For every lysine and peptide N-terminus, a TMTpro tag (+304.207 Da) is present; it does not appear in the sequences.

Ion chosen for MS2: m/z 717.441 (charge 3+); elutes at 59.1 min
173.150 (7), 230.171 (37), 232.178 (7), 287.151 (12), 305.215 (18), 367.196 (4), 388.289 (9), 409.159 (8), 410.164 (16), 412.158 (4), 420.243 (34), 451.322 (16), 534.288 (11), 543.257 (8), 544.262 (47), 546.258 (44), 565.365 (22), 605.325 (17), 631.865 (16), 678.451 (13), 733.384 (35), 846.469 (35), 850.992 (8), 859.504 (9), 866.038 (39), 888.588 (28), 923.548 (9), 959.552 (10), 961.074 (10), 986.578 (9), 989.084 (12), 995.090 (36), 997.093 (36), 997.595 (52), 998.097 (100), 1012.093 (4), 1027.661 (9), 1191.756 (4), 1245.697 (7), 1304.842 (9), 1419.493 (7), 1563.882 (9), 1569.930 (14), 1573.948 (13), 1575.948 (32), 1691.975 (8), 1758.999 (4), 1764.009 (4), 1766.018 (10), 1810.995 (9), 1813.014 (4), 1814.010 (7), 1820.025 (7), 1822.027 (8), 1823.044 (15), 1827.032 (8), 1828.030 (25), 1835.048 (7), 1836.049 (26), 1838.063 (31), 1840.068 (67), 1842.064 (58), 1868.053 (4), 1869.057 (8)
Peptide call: DGGAQLLFRPLLNK
Certainty: confident, 99%
Modified residues: only the fixed ones
Explained intensity: 27%
Taxon: Mus musculus
Precursor neutral mass: 2149.301 Da
Order not fixed by the main ion series: F8-R9, P10-L11
Fragment ions: 305.22 intact tag; 420.24 b1; 451.32 y1; 534.29 b3; 565.37 y2; 605.33 b4; 631.87 b9(2+); 678.45 y3; 733.38 b5; 846.47 b6; 866.04 y13(2+); 888.59 y5; 959.55 b7; 1027.66 y6-NH3; 1191.76 y7; 1245.70 b9-NH3; 1304.84 y8

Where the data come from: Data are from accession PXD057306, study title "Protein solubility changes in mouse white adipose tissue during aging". Species of origin: Mus musculus. Experimental condition: run type: fraction series; material: white adipose tissue; fraction: basic pH reverse phase fraction 12. The protease used was trypsin. Tandem mass spectra were obtained on Q Exactive HF by means of HCD fragmentation.